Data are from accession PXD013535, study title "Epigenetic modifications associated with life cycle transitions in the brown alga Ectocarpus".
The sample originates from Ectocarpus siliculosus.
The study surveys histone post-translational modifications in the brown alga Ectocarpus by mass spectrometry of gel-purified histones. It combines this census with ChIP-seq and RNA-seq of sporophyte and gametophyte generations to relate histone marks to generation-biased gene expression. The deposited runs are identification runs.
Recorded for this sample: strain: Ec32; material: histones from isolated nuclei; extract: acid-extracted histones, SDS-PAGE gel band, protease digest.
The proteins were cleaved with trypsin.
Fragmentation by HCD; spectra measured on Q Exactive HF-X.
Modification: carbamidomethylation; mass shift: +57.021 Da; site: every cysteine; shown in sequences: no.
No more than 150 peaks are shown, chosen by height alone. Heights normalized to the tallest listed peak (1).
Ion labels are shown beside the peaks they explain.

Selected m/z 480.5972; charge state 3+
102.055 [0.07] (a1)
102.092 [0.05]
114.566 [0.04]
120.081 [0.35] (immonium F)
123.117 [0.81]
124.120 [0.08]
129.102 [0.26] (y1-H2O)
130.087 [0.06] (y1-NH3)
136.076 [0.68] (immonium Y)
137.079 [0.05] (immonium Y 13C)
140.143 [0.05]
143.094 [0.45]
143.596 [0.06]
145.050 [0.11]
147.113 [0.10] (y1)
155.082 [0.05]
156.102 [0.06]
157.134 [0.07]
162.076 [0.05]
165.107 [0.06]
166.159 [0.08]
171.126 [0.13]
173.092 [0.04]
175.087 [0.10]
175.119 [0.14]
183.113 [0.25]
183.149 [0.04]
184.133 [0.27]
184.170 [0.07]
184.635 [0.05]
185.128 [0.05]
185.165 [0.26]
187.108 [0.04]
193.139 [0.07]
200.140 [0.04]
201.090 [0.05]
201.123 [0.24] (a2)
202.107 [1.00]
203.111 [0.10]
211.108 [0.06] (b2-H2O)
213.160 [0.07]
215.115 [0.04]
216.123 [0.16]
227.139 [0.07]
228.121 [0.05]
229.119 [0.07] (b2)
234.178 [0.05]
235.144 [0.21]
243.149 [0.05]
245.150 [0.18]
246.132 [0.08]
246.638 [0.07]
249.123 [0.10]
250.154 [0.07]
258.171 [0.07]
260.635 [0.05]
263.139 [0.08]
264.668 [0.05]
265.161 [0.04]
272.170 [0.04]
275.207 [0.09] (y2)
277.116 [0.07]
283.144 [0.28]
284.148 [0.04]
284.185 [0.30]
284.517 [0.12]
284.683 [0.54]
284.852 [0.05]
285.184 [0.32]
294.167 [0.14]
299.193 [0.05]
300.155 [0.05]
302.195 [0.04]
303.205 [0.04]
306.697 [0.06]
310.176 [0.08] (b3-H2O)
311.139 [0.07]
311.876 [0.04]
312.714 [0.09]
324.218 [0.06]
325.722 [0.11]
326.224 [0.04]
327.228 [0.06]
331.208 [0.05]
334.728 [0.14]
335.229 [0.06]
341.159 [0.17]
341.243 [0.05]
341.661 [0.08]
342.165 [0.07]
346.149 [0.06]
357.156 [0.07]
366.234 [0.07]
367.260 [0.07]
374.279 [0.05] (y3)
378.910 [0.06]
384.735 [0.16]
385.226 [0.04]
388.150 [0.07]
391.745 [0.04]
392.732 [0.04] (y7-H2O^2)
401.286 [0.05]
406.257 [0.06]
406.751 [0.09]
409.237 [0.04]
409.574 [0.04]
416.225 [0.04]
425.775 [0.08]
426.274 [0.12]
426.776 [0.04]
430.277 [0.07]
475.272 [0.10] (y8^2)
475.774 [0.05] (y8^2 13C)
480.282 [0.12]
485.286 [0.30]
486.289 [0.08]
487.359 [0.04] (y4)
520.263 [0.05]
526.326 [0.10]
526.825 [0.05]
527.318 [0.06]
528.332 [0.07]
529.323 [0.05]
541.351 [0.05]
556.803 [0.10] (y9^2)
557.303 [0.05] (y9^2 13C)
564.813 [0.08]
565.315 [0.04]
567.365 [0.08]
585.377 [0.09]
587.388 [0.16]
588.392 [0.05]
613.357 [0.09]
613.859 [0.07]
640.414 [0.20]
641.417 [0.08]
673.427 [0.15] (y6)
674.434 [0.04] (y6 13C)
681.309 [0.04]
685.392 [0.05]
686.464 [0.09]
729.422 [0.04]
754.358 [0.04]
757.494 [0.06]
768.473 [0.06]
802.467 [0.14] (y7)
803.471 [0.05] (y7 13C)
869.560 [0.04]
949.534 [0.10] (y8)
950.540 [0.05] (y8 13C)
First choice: EVVYFEGEIVKK 0.99
Modified residues: none; Monoisotopic mass: 1438.7708 Da; Error: -0.7 ppm; Share of listed intensity explained: 19%; Cleavages seen: 9 of 11; Source protein: Uncharacterized protein (Esi_0154_0038, D7FL62); Residues: 73-84; Organism: Ectocarpus siliculosus; Measured neutral mass: 1438.770 Da